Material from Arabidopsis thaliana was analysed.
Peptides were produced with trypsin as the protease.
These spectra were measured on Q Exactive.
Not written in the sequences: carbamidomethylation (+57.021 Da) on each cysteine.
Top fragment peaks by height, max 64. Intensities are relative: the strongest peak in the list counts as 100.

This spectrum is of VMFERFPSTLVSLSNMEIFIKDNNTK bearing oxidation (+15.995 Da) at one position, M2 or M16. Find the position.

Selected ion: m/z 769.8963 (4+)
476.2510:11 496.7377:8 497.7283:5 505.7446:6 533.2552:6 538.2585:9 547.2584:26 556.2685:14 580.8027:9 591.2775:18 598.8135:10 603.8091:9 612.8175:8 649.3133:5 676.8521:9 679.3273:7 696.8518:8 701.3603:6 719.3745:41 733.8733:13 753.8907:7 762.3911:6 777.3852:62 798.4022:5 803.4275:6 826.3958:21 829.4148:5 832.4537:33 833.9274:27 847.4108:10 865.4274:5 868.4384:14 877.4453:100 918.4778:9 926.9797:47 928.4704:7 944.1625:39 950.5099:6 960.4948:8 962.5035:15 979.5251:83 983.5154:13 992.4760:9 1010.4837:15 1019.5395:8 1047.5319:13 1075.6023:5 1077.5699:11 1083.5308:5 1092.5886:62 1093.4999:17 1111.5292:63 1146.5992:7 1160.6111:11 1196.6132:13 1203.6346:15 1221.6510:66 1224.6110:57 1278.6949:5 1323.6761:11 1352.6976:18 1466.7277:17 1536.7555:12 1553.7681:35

The site of modification is M2; the peptide is VM[Oxidation]FERFPSTLVSLSNMEIFIKDNNTK. A fit to y13++ at 777.3852, y15++ at 877.4453 and b9+ at 1111.5292 is obtained with M2 and not with M16.

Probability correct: 99%
Peak annotations: y4+ at 476.2510 | b8-H2O++ at 496.7377 | b8++ at 505.7446 | b9-H2O++ at 547.2584 | b9++ at 556.2685 | y5+ at 591.2775 | b10-H2O++ at 603.8091 | b10++ at 612.8175 | y11++ at 676.8521 | b5+ at 679.3273 | b12-H2O++ at 696.8518 | y6-H2O+ at 701.3603 | y6+ at 719.3745 | y12++ at 733.8733 | b13-NH3++ at 753.8907 | b13++ at 762.3911 | y13++ at 777.3852 | a6+ at 798.4022 | b6+ at 826.3958 | y7+ at 832.4537 | y14++ at 833.9274 | y15-H2O++ at 868.4384 | y15++ at 877.4453 | y16-NH3++ at 918.4778 | y16++ at 926.9797 | b16++ at 928.4704 | y24+++ at 944.1625 | y8-NH3+ at 962.5035 | y8+ at 979.5251 | y17++ at 983.5154 | b8-H2O+ at 992.4760 | b8+ at 1010.4837 | b9-CH4SO+ at 1047.5319 | y19++ at 1077.5699 | a9+ at 1083.5308 | b9+ at 1111.5292 | b10-CH4SO+ at 1160.6111 | a10+ at 1196.6132 | y10-H2O+ at 1203.6346 | y10+ at 1221.6510 | b10+ at 1224.6110 | b11+ at 1323.6761 | y11+ at 1352.6976 | y12+ at 1466.7277 | y13-NH3+ at 1536.7555 | y13+ at 1553.7681